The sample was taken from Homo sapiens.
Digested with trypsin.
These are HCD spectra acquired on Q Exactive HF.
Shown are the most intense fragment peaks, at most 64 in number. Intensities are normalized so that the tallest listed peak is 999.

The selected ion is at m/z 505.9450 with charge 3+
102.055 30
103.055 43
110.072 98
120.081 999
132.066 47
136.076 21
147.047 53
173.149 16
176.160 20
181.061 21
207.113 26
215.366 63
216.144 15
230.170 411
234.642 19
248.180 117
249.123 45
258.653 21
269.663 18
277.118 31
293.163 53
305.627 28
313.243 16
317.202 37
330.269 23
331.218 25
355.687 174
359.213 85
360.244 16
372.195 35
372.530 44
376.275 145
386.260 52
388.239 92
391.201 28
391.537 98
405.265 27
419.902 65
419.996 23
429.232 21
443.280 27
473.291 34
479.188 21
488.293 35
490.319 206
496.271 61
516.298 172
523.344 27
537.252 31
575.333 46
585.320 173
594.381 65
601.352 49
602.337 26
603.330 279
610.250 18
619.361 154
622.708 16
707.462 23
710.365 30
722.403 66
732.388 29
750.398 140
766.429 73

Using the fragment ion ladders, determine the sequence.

The neutral mass of the precursor (m/z 505.9450, 3+) is 1514.813 Da.

We read the y series from the C-terminus, starting from water plus a proton (19.018):
y1 376.275: +357.257 = K(+229.16)
y2 490.319: +114.044 = N
y3 619.361: +129.042 = E
y4 766.429: +147.068 = F
Last y -> MH+ (whole peptide): 749.39 = a stretch that the mass alone does not identify

In the b series, reading runs from the N-terminus and begins at a proton (1.007):
b1 317.202: +316.195 = S with the terminal +229.16
b2 388.239: +71.037 = A
b3 516.298: +128.059 = Q
b4 603.330: +87.032 = S
b5 750.398: +147.068 = F

The spectrum matches [+229.1629]-SAQSFFENK[+229.1629], whose calculated mass is 1514.813 Da.

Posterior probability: 99%
Interpreted peaks:
102.055 → immonium E
120.081 → immonium F
230.170 → whole tag
249.123 → int FE-CO
277.118 → int FE
317.202 → b1
360.244 → a2
376.275 → y1
388.239 → b2
473.291 → y2-NH3
490.319 → y2
516.298 → b3
575.333 → a4
585.320 → b4-H2O
601.352 → y3-H2O
602.337 → y3-NH3
603.330 → b4
619.361 → y3
722.403 → a5
732.388 → b5-H2O
750.398 → b5
766.429 → y4